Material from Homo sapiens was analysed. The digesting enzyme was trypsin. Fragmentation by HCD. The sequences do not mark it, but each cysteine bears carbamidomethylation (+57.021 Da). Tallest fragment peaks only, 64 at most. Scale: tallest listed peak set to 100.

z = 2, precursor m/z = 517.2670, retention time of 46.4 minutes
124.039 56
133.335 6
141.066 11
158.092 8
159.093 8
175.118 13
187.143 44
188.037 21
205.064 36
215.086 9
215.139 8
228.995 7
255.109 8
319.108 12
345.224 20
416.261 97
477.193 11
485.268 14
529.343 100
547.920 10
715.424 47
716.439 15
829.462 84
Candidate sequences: {"GM(+15.99)NWLAGLR": "firm"}
Mods: oxidation on M2
Elemental formula: C45H72N14O12S
Observed mass: 1032.519 Da
Order not fixed by the main ion series: G1-M2, G7-L8
Peak assignments:
mz,ion
175.118,y1
345.224,y3
416.261,y4
529.343,y5
715.424,y6
829.462,y7
205.064,b2
319.108,b3
158.092,y1-NH3
141.066,b2-CH4SO
255.109,b3-CH4SO
485.268,precursor-CH4SO^2
159.093,immonium W